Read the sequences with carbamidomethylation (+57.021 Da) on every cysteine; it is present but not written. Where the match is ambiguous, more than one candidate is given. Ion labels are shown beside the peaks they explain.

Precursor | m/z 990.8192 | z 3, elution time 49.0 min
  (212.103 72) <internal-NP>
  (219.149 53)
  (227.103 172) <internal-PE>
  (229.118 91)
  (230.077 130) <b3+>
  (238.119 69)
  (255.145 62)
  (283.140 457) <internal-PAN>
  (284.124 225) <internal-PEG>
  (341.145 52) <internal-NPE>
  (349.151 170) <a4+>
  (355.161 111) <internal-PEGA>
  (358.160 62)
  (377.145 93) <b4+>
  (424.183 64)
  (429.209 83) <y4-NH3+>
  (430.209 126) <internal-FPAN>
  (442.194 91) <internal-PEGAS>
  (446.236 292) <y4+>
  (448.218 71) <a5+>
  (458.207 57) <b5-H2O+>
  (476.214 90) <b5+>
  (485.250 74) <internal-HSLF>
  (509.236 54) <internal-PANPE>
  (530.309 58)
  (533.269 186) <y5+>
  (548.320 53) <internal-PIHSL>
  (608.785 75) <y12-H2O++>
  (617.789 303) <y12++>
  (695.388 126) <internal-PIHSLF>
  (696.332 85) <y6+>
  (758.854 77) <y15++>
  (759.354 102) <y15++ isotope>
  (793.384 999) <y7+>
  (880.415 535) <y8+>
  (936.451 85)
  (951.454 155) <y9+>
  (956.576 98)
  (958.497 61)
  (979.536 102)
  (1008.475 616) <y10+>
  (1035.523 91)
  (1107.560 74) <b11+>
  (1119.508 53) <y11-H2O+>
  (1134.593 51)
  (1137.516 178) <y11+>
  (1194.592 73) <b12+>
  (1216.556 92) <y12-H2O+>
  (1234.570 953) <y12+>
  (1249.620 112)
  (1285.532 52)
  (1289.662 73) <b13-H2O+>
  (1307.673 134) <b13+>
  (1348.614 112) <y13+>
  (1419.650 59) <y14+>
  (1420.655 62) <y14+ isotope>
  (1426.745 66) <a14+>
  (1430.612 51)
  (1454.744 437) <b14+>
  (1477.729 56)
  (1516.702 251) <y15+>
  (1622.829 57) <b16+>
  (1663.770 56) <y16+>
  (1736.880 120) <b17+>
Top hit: GGDFVGLNPIHSLFPANPEGASPYSPSSR, 99%
Modified residues: none; Calculated monoisotopic mass: 2969.4308 Da; Precursor error: +1.7 ppm; Matched intensity: 88%; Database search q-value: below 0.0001; Order taken from the database: G1-D3, G6-H11, P26-R29

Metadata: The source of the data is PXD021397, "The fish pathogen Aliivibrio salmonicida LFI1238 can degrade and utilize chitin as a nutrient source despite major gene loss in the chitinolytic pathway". The analysed material came from Aliivibrio salmonicida LFI1238. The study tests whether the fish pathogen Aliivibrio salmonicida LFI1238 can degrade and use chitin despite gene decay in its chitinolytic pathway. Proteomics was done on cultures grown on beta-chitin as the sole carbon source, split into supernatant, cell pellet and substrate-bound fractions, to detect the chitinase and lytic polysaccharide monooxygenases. Sample details: strain: LFI1238; medium: minimal medium with 1% beta-chitin as sole carbon source; time: mid-exponential phase. Proteins were subjected to digestion with trypsin. Data were collected with HCD fragmentation on Q Exactive.